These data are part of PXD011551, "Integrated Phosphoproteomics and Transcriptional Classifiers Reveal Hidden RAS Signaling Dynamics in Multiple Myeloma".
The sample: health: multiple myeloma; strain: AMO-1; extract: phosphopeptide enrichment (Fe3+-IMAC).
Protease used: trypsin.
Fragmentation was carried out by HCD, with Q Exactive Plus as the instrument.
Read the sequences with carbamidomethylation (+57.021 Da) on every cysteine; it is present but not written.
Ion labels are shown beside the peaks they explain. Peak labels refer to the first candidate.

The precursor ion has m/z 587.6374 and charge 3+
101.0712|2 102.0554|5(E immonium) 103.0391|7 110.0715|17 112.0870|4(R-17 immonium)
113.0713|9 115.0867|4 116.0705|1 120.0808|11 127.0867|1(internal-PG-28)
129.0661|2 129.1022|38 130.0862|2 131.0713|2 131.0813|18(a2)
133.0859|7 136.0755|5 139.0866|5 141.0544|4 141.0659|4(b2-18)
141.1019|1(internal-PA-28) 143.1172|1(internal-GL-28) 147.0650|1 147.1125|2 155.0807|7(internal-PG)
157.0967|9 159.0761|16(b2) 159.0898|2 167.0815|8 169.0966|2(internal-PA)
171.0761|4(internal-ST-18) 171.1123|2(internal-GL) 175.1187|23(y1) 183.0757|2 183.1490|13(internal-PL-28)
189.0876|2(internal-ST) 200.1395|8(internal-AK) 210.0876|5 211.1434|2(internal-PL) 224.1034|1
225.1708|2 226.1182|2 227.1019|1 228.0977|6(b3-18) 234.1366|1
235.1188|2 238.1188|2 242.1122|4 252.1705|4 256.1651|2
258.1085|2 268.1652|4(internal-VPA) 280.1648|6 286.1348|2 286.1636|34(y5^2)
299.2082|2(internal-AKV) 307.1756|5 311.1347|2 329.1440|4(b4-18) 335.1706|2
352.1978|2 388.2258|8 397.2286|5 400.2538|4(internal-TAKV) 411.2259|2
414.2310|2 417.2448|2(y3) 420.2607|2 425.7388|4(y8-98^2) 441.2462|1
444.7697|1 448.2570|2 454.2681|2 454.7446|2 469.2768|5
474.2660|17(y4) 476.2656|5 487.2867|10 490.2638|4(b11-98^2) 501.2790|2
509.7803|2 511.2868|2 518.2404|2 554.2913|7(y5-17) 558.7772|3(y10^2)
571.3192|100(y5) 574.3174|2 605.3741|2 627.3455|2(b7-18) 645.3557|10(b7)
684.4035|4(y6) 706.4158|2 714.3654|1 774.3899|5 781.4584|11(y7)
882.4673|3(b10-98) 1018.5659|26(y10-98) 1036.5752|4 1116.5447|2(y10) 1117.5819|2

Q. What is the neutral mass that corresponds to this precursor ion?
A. With 1.00728 as the proton mass, (m/z − 1.00728) × 3 = 1759.890 Da.

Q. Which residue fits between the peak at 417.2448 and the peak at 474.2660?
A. Gap: 57.0212 | Match: glycine (G) | Residue mass: 57.0215

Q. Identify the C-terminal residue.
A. The residue is arginine (R).

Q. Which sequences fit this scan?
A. ASSTAKVPAS[Phospho]PLPGLER
ID confidence: 99%
Other possibilities: nothing close

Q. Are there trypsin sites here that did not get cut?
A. Missed cleavage count: 1; located after K6.

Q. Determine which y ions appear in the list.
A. y1, y3, y4, y5, y6, y7 and y10.

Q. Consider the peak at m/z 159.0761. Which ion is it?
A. Ion: b2. m/z: 159.0761. Corresponds to the first 2 residues (AS), charge 1+.